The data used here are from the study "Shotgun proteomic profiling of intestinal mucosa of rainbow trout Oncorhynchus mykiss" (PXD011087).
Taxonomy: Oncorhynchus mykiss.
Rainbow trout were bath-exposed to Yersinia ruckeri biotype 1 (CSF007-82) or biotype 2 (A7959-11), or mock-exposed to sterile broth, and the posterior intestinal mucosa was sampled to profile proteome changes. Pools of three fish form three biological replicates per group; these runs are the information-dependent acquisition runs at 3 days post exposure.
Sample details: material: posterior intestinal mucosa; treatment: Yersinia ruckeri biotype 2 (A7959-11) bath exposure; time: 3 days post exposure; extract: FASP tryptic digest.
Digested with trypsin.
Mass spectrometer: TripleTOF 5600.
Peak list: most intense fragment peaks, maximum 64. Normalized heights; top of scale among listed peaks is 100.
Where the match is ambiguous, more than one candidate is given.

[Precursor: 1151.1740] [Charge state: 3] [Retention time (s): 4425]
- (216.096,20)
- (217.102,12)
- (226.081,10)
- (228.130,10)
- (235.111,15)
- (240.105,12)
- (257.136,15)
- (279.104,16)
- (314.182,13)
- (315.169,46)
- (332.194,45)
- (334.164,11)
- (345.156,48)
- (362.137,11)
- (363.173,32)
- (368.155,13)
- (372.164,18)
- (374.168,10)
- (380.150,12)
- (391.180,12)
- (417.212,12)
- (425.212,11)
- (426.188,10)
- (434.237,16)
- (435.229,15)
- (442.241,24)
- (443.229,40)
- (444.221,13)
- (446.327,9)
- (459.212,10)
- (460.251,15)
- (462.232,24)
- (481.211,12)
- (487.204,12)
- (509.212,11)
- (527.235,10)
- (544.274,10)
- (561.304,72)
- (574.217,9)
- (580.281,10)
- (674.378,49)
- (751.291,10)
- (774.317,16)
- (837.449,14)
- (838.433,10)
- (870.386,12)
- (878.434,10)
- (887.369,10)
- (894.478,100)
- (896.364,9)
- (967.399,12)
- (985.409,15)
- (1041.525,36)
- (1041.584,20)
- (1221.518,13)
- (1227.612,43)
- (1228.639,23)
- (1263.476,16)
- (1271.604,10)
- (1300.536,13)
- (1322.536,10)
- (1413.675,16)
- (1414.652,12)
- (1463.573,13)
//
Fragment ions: 332.19 (y3), 460.25 (y4), 561.30 (y5), 674.38 (y6), 837.45 (y7), 894.48 (y8), 1041.53 (y9), 1227.61 (y10), 1413.68 (y12), 235.11 (b2), 363.17 (b3), 462.23 (b4), 314.18 (y3-H2O), 315.17 (y3-NH3), 442.24 (y4-H2O), 443.23 (y4-NH3), 544.27 (y5-NH3), 345.16 (b3-H2O), 444.22 (b4-H2O), 1221.52 (b10-NH3), 372.16 (int FSH), 391.18 (int WFG)
Putative IDs:
1) FSQVYDYTFSHFSDAENGEWFGYLTQQGK | 0.90
Molecular formula: C160H211N37O50
Backbone bonds with an ion: 12 of 28
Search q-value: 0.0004
Neutral mass: 3450.500 Da
Order not fixed by the main ion series: F1-S2, Y5-N17, G18-E19, Q27-K29